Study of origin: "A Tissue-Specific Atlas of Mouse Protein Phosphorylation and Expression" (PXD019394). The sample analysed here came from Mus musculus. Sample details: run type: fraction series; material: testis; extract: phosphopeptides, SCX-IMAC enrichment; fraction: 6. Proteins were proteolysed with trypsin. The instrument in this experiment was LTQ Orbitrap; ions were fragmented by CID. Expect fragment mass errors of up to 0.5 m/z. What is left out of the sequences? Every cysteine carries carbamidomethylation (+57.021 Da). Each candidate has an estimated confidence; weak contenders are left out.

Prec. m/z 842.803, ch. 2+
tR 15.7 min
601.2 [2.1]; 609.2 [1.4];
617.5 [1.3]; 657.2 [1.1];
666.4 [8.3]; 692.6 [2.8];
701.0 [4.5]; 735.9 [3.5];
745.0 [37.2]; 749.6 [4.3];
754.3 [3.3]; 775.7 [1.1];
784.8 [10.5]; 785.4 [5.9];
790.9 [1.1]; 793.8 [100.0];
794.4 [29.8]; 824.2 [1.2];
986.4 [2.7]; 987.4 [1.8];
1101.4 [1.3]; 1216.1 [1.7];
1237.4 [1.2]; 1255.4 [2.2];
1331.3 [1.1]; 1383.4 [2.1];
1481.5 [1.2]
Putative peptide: SVS(+79.97)DDDS(+79.97)EETQKGK, probability 0.50 or SVS(+79.97)DDDSEET(+79.97)QKGK, probability 0.35 or S(+79.97)VSDDDS(+79.97)EETQKGK, probability 0.05
Positional isomers that this scan does not fully resolve.
Source protein: Synaptonemal complex protein 2 (Sycp2, Q9CUU3) | Position in protein: 644-657
Peak annotations, assuming the first:
986.4	y8
666.4	y11²⁺
749.6	y12²⁺
701.0	y12-H3PO4²⁺
601.2	b6-H3PO4
1255.4	b11-H3PO4
1383.4	b12-H3PO4
692.6	b12-H3PO4²⁺
793.8	p-H3PO4²⁺
987.4	y8+i